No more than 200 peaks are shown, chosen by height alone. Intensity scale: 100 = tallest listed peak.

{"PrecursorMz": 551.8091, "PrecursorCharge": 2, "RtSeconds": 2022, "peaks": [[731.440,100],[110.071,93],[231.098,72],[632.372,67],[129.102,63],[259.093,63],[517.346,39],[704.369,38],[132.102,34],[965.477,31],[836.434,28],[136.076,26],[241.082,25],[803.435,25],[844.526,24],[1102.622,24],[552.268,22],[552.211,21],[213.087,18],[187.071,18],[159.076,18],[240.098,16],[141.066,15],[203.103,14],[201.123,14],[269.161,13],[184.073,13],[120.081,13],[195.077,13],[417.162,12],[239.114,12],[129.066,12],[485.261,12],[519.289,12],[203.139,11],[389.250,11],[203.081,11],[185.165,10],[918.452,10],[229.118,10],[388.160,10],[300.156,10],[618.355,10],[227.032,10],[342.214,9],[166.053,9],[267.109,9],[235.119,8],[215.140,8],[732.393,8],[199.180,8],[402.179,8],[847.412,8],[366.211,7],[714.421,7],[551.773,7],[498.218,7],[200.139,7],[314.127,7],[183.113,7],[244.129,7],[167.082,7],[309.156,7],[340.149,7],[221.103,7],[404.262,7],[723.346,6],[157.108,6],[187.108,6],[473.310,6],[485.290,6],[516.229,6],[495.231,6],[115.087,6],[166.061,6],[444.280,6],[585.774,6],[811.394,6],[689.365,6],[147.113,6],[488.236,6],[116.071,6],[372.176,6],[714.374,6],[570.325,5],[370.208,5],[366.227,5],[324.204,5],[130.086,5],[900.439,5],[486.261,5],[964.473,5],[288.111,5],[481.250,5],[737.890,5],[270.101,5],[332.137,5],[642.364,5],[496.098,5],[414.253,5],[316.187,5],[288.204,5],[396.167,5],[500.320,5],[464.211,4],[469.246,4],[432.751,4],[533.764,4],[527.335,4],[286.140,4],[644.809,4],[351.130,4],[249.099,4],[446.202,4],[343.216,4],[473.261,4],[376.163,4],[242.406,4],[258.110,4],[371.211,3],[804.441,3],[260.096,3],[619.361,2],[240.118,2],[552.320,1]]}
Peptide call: EEIVDKTRL [high]
Modifications: none
Molecular formula: C47H83N13O17
Calculated monoisotopic mass: 1101.6030 Da
Precursor mass error: +0.6 ppm
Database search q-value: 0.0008
Protein: Periplakin (PPL, O60437)
Position in protein: 1253-1261
Species: Homo sapiens
Measured neutral mass: 1101.604 Da
Order not fixed by the main ion series: none
Peak identities:
| m/z | ion |
|---|---|
| 132.102 | y1 +L |
| 288.204 | y2 +R |
| 389.250 | y3 +T |
| 517.346 | y4 +K |
| 632.372 | y5 +D |
| 731.440 | y6 +V |
| 366.227 | y6++ |
| 844.526 | y7 +I |
| 259.093 | b2 +EE |
| 372.176 | b3 +I |
| 714.374 | b6 +VDK |
| 500.320 | y4-NH3 |
| 714.421 | y6-NH3 |
| 414.253 | y7-NH3++ |
| 241.082 | b2-H2O |
| 231.098 | a2 |
| 260.096 | b2 13C |

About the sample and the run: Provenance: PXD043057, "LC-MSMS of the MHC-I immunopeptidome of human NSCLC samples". This sample is of Homo sapiens origin. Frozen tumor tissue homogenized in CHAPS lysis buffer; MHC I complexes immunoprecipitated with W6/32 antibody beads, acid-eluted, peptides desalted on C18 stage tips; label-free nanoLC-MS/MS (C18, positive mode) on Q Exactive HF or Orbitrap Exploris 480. No protease digestion was performed before the peptides were measured.